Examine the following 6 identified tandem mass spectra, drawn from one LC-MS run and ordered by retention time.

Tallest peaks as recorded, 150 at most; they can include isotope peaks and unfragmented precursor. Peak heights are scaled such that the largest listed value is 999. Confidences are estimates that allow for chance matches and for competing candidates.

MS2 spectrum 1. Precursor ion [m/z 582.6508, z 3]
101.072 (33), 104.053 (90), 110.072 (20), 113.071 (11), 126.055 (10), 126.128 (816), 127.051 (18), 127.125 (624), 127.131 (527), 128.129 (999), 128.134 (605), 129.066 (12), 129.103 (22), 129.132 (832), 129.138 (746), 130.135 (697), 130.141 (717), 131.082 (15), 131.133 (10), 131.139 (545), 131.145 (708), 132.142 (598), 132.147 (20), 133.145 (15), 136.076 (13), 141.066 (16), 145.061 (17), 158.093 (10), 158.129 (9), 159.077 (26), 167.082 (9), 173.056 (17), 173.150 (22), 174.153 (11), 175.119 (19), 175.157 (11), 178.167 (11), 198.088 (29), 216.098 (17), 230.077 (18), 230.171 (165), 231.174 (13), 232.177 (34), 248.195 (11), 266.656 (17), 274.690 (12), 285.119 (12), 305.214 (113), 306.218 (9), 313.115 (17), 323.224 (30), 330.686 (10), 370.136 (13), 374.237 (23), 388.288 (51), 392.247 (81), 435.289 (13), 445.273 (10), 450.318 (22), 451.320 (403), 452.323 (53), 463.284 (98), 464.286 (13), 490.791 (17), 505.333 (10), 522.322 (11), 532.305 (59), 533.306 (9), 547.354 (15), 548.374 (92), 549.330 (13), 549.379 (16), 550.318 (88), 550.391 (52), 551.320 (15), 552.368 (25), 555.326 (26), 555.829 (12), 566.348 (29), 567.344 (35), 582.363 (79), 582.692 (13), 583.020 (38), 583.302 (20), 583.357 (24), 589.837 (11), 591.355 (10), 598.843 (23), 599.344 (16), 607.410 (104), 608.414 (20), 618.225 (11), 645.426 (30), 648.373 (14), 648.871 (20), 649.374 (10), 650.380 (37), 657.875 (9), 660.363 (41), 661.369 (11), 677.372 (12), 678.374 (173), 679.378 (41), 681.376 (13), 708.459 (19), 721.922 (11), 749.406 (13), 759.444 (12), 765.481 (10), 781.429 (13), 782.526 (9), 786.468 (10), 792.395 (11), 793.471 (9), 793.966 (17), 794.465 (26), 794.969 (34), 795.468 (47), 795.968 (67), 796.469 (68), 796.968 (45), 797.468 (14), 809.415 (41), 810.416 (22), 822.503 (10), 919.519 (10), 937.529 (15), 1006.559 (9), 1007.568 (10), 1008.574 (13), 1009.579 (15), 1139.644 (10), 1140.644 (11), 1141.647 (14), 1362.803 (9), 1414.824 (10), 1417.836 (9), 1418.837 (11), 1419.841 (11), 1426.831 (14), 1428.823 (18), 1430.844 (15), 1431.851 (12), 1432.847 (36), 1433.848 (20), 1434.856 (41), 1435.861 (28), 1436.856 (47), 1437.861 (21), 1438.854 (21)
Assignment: (+304.21)-SASQMN(+0.98)GGTGVK(+304.21) [high]
Chemical formula: C60[13C]14H126N16[15N]4O25S | Intensity explained: 83% | Neutral mass: 1744.931 Da
Peak identities: 101.072 imm. Q | 104.053 imm. M | 126.128 reporter | 127.125 reporter | 127.131 reporter | 128.129 reporter | 128.134 reporter | 129.132 reporter | 129.138 reporter | 130.135 reporter | 130.141 reporter | 131.082 AS-CO internal | 131.133 reporter | 131.139 reporter | 131.145 reporter | 132.142 reporter | 132.147 reporter | 133.145 reporter | 141.066 AS-H2O internal | 145.061 N(+0.98)G-CO internal | 159.077 AS internal | 173.056 N(+0.98)G internal | 198.088 SQ-H2O internal | 216.098 SQ internal | 230.077 N(+0.98)GG internal | 305.214 whole tag | 306.218 whole tag M+1 | 374.237 y5-H2O^2 | 392.247 b1 | 435.289 a2 | 445.273 b2-H2O | 451.320 y1 | 452.323 y1 M+1 | 463.284 b2 | 464.286 b2 M+1 | 522.322 a3 | 532.305 b3-H2O | 533.306 b3-H2O M+1 | 550.318 b3 | 550.391 y2 | 551.320 b3 M+1 | 607.410 y3 | 608.414 y3 M+1 | 650.380 a4 | 660.363 b4-H2O | 661.369 b4-H2O M+1 | 678.374 b4 | 679.378 b4 M+1 | 708.459 y4 | 765.481 y5 | 792.395 b5-NH3 | 809.415 b5 | 810.416 b5 M+1 | 822.503 y6 | 919.519 y7-H2O | 937.529 y7

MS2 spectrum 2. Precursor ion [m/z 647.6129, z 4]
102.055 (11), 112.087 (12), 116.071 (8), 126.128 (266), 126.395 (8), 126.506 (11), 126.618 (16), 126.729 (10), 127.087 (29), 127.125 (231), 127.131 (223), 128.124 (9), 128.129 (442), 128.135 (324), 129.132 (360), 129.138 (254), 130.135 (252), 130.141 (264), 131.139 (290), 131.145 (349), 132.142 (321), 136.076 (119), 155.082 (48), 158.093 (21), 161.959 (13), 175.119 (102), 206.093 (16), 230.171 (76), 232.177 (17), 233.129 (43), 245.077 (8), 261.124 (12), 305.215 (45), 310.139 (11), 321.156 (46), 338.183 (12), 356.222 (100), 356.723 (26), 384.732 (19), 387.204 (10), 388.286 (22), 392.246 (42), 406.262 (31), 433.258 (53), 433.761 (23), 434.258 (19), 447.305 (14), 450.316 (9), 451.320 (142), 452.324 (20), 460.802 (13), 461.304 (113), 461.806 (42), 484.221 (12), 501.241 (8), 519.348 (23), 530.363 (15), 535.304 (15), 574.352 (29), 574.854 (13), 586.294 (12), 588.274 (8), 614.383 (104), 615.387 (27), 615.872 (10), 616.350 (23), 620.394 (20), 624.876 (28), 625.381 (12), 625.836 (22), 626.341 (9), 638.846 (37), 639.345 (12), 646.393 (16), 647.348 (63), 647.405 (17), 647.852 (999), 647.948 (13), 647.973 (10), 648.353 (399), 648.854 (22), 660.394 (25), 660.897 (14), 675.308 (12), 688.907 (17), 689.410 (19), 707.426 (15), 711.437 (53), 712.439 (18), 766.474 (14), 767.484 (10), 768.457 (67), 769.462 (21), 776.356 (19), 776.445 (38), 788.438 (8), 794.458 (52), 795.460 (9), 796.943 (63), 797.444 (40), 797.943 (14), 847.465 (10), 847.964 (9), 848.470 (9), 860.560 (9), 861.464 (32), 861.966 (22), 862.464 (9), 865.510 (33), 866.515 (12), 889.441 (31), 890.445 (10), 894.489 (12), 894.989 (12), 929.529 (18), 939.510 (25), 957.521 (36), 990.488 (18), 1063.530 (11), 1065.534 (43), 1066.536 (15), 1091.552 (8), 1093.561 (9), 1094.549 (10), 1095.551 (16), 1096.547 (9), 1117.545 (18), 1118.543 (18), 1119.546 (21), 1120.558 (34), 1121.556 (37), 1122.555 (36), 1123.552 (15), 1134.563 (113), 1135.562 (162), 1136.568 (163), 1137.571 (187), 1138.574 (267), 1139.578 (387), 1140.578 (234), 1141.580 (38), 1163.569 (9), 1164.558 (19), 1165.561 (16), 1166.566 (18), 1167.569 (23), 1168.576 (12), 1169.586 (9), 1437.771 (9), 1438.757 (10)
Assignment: (+304.21)-SPK(+304.21)PETAGTDEPGPYK(+304.21) via the M+1 peak [very high]
Chemical formula: C97[13C]21H187N21[15N]6O36 | Intensity explained: 51% | Neutral mass: 2586.422 Da (M+1 peak)
Peak identities: 102.055 imm. E | 126.128 reporter | 127.125 reporter | 127.131 reporter | 128.124 reporter | 128.129 reporter | 128.135 reporter | 129.132 reporter | 129.138 reporter | 130.135 reporter | 130.141 reporter | 131.139 reporter | 131.145 reporter | 132.142 reporter | 136.076 imm. Y | 305.215 whole tag | 356.222 y3^2 | 356.723 y3^2 M+1 | 384.732 y4^2 | 392.246 b1 | 433.258 y5^2 | 433.761 y5^2 M+1 | 451.320 y1 | 452.324 y1 M+1 | 461.304 b3^2 | 461.806 b3^2 M+1 | 574.352 b5^2 | 574.854 b5^2 M+1 | 614.383 y2 | 615.387 y2 M+1 | 615.872 b6-H2O^2 | 624.876 b6^2 | 625.381 b6^2 M+1 | 660.394 b7^2 | 660.897 b7^2 M+1 | 688.907 b8^2 | 689.410 b8^2 M+1 | 711.437 y3 | 712.439 y3 M+1 | 768.457 y4 | 769.462 y4 M+1 | 796.943 b10^2 | 797.444 b10^2 M+1 | 797.943 b10^2 M+2 | 861.464 b11^2 | 861.966 b11^2 M+1 | 862.464 b11^2 M+2 | 865.510 y5 | 866.515 y5 M+1

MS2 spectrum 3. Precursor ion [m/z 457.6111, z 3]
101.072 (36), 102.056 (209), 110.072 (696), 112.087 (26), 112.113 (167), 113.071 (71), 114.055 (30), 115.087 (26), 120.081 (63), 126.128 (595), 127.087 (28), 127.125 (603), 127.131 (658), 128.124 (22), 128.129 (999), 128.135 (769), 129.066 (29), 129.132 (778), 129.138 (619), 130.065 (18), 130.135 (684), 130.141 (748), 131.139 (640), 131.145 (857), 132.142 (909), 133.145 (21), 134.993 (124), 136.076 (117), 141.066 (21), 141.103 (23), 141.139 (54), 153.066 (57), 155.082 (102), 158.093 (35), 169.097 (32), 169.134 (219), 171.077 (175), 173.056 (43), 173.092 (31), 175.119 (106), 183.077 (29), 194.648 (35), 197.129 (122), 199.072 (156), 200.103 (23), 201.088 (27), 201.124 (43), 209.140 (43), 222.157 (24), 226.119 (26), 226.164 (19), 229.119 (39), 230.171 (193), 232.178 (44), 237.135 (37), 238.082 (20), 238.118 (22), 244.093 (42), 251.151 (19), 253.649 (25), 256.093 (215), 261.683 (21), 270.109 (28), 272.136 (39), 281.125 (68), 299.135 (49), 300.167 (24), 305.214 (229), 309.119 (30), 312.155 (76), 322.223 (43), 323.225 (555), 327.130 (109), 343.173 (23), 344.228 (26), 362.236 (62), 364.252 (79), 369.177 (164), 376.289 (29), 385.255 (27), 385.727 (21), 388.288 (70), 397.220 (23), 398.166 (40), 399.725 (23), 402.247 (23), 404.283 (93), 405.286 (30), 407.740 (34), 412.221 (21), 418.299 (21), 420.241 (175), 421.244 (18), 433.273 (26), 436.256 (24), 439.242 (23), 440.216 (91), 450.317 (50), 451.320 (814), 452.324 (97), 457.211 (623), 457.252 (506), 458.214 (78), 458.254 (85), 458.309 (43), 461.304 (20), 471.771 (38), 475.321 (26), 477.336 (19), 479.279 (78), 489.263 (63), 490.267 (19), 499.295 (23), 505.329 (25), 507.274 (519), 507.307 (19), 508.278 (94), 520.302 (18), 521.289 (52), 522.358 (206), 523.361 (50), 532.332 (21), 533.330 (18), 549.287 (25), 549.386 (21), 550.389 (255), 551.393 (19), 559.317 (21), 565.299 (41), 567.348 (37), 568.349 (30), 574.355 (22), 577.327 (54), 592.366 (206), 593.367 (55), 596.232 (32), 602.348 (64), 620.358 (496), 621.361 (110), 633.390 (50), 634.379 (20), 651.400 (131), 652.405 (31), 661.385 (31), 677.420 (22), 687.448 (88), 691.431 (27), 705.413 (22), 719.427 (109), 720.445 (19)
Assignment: (+304.21)-DSLVEAK(+304.21) via the M+1 peak [very high]
Chemical formula: C48[13C]14H106N10[15N]4O19 | Intensity explained: 62% | Neutral mass: 1369.811 Da (M+1 peak)
Peak identities: 102.056 imm. E | 126.128 reporter | 127.125 reporter | 127.131 reporter | 128.124 reporter | 128.129 reporter | 128.135 reporter | 129.132 reporter | 129.138 reporter | 130.135 reporter | 130.141 reporter | 131.139 reporter | 131.145 reporter | 132.142 reporter | 133.145 reporter | 226.164 y1^2 | 261.683 y2^2 | 305.214 whole tag | 420.241 b1 | 421.244 b1 M+1 | 451.320 y1 | 452.324 y1 M+1 | 479.279 a2 | 489.263 b2-H2O | 490.267 b2-H2O M+1 | 505.329 y2-NH3 | 507.274 b2 | 508.278 b2 M+1 | 522.358 y2 | 523.361 y2 M+1 | 592.366 a3 | 593.367 a3 M+1 | 602.348 b3-H2O | 620.358 b3 | 621.361 b3 M+1 | 633.390 y3-H2O | 634.379 y3-NH3 | 651.400 y3 | 652.405 y3 M+1 | 691.431 a4 | 719.427 b4

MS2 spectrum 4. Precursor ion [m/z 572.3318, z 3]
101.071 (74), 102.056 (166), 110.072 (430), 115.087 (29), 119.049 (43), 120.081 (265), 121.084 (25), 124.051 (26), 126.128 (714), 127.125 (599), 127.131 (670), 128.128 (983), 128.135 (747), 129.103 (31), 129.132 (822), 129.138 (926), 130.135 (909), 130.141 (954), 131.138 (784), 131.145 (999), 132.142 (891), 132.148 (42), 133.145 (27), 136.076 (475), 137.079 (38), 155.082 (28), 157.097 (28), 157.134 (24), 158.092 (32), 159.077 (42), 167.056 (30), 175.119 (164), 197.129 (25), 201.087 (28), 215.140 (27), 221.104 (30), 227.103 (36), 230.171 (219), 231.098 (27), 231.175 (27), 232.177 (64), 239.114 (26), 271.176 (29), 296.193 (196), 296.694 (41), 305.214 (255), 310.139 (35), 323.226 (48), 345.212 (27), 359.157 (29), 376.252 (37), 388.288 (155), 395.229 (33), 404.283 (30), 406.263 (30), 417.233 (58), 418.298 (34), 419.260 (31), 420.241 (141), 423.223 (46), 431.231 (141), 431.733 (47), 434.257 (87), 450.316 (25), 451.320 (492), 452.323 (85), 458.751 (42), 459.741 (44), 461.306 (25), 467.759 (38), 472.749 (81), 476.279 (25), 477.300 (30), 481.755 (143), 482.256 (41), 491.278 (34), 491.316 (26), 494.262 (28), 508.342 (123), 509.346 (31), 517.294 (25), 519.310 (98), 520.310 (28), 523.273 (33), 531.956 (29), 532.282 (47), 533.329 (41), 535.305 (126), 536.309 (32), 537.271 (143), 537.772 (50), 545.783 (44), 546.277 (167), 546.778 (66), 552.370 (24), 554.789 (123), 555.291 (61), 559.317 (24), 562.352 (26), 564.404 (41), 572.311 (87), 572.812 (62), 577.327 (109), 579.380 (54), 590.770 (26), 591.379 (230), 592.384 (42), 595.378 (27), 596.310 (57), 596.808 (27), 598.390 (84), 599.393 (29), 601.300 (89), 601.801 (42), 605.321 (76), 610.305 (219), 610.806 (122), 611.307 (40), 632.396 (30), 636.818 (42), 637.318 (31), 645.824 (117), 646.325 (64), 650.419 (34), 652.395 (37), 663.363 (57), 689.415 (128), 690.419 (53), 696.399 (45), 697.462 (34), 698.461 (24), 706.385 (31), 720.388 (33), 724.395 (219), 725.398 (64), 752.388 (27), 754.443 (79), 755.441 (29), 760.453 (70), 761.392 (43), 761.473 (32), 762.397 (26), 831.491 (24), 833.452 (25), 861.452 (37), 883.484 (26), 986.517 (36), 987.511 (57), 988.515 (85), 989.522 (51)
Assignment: (+304.21)-DVIGAAETGSGK(+304.21) via the M+2 peak [very high]
Chemical formula: C61[13C]14H127N15[15N]4O25 | Intensity explained: 60% | Neutral mass: 1713.974 Da (M+2 peak)
Peak identities: 102.056 imm. E | 126.128 reporter | 127.125 reporter | 127.131 reporter | 128.128 reporter | 128.135 reporter | 129.132 reporter | 129.138 reporter | 130.135 reporter | 130.141 reporter | 131.138 reporter | 131.145 reporter | 132.142 reporter | 132.148 reporter | 133.145 reporter | 305.214 whole tag | 420.241 b1 | 451.320 y1 | 452.323 y1 M+1 | 491.316 a2 | 508.342 y2 | 509.346 y2 M+1 | 519.310 b2 | 520.310 b2 M+1 | 595.378 y3 | 632.396 b3 | 652.395 y4 | 689.415 b4 | 690.419 b4 M+1 | 760.453 b5 | 831.491 b6

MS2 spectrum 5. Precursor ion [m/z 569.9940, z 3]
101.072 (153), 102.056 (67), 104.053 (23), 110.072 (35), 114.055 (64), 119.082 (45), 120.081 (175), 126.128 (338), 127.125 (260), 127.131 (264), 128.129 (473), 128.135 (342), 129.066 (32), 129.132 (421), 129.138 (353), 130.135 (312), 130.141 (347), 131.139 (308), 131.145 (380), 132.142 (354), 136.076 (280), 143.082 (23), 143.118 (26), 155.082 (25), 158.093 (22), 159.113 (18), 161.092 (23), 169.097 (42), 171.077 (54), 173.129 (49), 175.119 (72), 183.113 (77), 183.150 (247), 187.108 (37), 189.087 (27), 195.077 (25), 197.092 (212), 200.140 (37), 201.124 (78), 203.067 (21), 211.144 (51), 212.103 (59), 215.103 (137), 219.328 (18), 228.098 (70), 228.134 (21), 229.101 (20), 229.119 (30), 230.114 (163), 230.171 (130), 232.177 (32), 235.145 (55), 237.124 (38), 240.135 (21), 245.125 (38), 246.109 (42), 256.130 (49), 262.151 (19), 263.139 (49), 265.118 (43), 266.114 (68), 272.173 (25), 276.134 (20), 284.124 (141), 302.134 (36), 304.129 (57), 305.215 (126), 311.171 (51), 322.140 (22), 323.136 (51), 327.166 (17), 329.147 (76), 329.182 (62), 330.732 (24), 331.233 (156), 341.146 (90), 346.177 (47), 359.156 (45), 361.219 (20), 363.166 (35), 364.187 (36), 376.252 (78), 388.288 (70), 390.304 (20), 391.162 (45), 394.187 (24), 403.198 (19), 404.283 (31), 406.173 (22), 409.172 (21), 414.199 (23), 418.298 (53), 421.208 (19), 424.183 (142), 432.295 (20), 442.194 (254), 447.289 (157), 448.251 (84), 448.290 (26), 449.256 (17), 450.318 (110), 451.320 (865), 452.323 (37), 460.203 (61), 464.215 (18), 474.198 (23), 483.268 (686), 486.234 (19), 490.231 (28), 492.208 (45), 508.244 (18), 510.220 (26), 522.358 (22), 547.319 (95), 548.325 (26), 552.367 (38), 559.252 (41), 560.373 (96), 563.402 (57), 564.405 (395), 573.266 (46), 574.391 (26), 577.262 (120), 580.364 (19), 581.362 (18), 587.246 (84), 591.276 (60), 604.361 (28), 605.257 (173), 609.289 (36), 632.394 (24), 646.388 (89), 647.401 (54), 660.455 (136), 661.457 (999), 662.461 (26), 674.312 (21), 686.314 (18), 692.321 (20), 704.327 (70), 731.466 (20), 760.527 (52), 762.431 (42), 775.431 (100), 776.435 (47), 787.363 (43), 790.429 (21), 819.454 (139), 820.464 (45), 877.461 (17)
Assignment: (+304.21)-AAISN(+0.98)GIEVVSVSR via the M+1 peak [high]
Chemical formula: C67[13C]7H128N18[15N]2O25 | Intensity explained: 38% | Neutral mass: 1706.960 Da (M+1 peak)
Peak identities: 102.056 imm. E | 126.128 reporter | 127.125 reporter | 127.131 reporter | 128.129 reporter | 128.135 reporter | 129.132 reporter | 129.138 reporter | 130.135 reporter | 130.141 reporter | 131.139 reporter | 131.145 reporter | 132.142 reporter | 158.093 y1-NH3 | 175.119 y1 | 245.125 y2-NH3 | 262.151 y2 | 305.215 whole tag | 361.219 y3 | 376.252 b1 | 447.289 b2 | 448.251 y4 | 448.290 b2 M+1 | 449.256 y4 M+1 | 547.319 y5 | 548.325 y5 M+1 | 560.373 b3 | 646.388 y6 | 647.401 b4 | 762.431 b5 | 775.431 y7 | 776.435 y7 M+1 | 819.454 b6 | 820.464 b6 M+1

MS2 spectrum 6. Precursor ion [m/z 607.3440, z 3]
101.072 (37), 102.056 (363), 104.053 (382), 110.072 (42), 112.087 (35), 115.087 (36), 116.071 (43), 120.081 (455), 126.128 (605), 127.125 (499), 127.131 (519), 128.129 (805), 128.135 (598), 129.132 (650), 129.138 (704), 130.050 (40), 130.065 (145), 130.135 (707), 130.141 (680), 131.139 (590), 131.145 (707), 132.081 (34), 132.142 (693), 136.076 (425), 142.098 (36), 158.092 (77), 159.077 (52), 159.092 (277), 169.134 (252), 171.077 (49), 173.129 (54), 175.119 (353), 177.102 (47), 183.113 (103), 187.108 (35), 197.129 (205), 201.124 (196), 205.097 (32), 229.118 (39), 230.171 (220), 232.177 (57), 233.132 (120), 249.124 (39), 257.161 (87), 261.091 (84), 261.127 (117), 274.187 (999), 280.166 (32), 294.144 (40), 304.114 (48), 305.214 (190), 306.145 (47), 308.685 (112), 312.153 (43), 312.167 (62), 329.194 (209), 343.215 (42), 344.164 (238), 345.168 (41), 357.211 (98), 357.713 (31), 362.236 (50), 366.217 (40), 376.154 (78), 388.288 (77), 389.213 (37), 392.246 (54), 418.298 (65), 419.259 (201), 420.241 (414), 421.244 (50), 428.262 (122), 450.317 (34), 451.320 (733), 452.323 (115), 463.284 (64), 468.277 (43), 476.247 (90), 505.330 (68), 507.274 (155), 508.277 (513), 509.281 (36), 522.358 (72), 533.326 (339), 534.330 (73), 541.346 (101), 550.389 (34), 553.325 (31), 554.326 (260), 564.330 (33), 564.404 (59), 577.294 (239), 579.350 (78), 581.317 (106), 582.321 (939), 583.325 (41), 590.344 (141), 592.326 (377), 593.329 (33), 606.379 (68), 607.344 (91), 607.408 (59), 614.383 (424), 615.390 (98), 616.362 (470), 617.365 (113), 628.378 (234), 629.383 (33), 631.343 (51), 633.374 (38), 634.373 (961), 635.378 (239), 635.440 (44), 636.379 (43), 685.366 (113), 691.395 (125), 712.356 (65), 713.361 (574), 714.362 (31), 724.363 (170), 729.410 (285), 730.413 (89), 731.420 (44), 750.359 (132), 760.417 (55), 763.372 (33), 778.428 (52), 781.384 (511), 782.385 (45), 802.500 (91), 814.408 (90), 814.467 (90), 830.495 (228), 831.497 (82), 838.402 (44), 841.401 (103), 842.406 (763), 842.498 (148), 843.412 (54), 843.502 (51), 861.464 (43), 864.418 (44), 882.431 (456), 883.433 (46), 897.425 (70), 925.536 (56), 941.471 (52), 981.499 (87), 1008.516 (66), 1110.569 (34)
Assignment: (+304.21)-DITPVM(+15.99)LDYK(+304.21) via the M+1 peak [very high]
Chemical formula: C70[13C]14H137N13[15N]4O24S | Intensity explained: 51% | Neutral mass: 1819.010 Da (M+1 peak)
Peak identities: 104.053 imm. M | 126.128 reporter | 127.125 reporter | 127.131 reporter | 128.129 reporter | 128.135 reporter | 129.132 reporter | 129.138 reporter | 130.135 reporter | 130.141 reporter | 131.139 reporter | 131.145 reporter | 132.142 reporter | 136.076 imm. Y | 305.214 whole tag | 344.164 PVM(+15.99) internal | 345.168 PVM(+15.99) internal M+1 | 376.154 M(+15.99)LD internal | 392.246 a1 | 420.241 b1 | 421.244 b1 M+1 | 451.320 y1 | 452.323 y1 M+1 | 505.330 a2 | 533.326 b2 | 534.330 b2 M+1 | 614.383 y2 | 615.390 y2 M+1 | 616.362 b3-H2O | 617.365 b3-H2O M+1 | 634.373 b3 | 635.378 b3 M+1 | 636.379 b3 M+2 | 691.395 y9-H2O^2 | 729.410 y3 | 730.413 y3 M+1 | 731.420 y3 M+2 | 802.500 a5 | 830.495 b5 | 831.497 b5 M+1 | 842.498 y4 | 843.502 y4 M+1 | 925.536 y5-CH4SO

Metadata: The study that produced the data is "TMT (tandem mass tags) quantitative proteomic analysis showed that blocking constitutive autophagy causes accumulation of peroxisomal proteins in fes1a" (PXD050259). In terms of species, the sample is from Arabidopsis thaliana. The study asks how autophagy contributes to acquired thermotolerance in Arabidopsis lacking the HSP70 co-chaperone FES1a. atg7 and atg7 fes1a seedlings were heat-acclimated, exposed to lethal heat stress and allowed to recover for 24 h, with unstressed seedlings as controls, in three biological replicates. Proteomes were compared by TMT quantitative proteomics. Nine-day-old seedlings were lysed in SDT buffer, digested with trypsin by FASP, and 100 µg peptides per sample were TMT-labelled. The pooled peptides were fractionated and analysed by LC-MS/MS on a Q Exactive HF. Sample details: material: seedlings; medium: MS solid medium. The enzyme used for digestion was trypsin. Fragmentation by HCD; spectra measured on Q Exactive HF.